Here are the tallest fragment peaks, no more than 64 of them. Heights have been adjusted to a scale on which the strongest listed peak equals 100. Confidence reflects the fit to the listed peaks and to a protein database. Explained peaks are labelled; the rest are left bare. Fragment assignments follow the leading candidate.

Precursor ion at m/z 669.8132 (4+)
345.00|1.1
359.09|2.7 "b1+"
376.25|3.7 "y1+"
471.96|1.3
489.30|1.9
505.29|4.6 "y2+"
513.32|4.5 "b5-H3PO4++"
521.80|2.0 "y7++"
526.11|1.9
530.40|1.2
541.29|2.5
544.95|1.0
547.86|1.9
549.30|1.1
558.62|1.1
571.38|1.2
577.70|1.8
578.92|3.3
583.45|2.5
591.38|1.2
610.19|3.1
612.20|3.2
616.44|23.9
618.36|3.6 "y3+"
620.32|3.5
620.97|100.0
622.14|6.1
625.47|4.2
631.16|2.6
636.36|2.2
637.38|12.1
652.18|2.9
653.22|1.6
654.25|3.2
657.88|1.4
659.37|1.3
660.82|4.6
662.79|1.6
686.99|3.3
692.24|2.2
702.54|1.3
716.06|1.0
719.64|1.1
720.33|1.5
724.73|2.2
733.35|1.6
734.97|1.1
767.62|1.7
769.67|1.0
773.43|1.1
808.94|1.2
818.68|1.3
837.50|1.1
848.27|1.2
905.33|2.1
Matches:
1. [TMT6plex]-EK[TMT6plex]PET[Phospho]S[Phospho]TENHGDDLEK[TMT6plex] (0.50)
2. [TMT6plex]-EK[TMT6plex]PET[Phospho]ST[Phospho]ENHGDDLEK[TMT6plex] (0.35)
3. [TMT6plex]-EK[TMT6plex]PETS[Phospho]T[Phospho]ENHGDDLEK[TMT6plex] (0.15)
The doubt is over which residue is modified.
Protein match: ATPase family AAA domain-containing protein 2B (ATAD2B, Q9ULI0); Taxon: Homo sapiens

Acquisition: This one is from Homo sapiens. Sample conditions: strain: HEK293T; material: cells; extract: phosphopeptide enrichment (Fe-NTA); fraction: 3. enzyme=trypsin. Setup: Orbitrap Fusion Lumos, CID. Fragments were measured at unit resolution, so match them within 0.5 m/z.